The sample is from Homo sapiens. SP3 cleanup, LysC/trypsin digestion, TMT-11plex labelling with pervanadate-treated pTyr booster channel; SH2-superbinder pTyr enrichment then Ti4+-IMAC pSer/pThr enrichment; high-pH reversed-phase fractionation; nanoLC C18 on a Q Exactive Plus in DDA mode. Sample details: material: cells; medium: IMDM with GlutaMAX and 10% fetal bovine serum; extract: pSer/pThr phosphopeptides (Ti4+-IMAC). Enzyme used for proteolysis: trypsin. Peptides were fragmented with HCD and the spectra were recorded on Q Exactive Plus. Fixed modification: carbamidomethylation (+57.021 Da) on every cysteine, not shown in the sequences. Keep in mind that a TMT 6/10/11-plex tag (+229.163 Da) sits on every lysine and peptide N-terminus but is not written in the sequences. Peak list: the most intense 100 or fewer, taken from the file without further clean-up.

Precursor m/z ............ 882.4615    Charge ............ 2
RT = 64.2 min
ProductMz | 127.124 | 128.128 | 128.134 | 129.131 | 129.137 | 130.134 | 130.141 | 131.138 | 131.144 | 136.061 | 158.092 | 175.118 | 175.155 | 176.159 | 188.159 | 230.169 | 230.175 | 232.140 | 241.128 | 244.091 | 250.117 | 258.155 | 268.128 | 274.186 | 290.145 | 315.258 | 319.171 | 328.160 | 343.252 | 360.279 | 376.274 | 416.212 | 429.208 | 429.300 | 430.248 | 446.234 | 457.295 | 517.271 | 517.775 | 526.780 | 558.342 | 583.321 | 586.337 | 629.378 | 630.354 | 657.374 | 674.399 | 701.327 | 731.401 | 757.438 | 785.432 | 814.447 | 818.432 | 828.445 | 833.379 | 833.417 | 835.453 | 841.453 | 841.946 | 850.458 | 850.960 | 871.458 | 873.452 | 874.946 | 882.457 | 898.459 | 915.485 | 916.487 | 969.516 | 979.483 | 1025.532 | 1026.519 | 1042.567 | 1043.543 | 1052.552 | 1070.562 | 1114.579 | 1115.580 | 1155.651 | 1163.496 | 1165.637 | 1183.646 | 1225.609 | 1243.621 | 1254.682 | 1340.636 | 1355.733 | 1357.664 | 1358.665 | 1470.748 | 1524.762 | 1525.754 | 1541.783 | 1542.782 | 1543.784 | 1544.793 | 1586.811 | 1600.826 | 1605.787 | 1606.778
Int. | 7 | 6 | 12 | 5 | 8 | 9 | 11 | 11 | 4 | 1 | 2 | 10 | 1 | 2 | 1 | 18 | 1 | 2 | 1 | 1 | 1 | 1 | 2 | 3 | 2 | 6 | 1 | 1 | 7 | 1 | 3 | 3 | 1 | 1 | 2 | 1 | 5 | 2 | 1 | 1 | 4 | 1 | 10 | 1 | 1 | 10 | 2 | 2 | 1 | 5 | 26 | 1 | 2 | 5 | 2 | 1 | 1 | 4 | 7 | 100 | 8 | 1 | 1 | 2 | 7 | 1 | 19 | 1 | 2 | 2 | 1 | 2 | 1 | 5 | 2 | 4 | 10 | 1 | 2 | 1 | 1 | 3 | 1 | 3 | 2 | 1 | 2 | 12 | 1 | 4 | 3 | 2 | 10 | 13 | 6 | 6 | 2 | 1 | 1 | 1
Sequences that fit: {"LNEAQPSTIATSM(ox)R": "confident"}
Molecular formula: C70[13C]4H127N20[15N]O26S
Calculated monoisotopic mass: 1762.9086 Da
Error: -0.1 ppm
Intensity explained: 76%
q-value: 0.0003
Protein match: Eukaryotic translation initiation factor 6 (EIF6, P56537)
Residues: 224-237
Protein's organism: Homo sapiens
Neutral mass: 1762.908 Da
Stretches of unproven order: P6-S7, S12-M13
Identified fragments:
175.118  y1
979.483  y9
343.252  b1
457.295  b2
586.337  b3
657.374  b4
785.432  b5
969.516  b7
1070.562  b8
1183.646  b9
1254.682  b10
1355.733  b11
158.092  y1-NH3
258.155  y2-CH4SO
446.234  y4-CH4SO
517.271  y5-CH4SO
630.354  y6-CH4SO
731.401  y7-CH4SO
818.432  y8-CH4SO
915.485  y9-CH4SO
1043.543  y10-CH4SO
1114.579  y11-CH4SO
1243.621  y12-CH4SO
1357.664  y13-CH4SO
1052.552  b8-H2O
1165.637  b9-H2O
315.258  a1
429.300  a2
558.342  a3
629.378  a4
757.438  a5
1042.567  a8
1155.651  a9
850.458  parent-CH4SO++
873.452  parent-H2O++
882.457  parent++
230.169  tag ion
127.124  tag reporter
128.128  tag reporter
128.134  tag reporter
129.131  tag reporter
129.137  tag reporter
130.134  tag reporter
130.141  tag reporter
131.138  tag reporter
131.144  tag reporter
850.960  parent-CH4SO++ isotope
916.487  y9-CH4SO isotope
1115.580  y11-CH4SO isotope
1358.665  y13-CH4SO isotope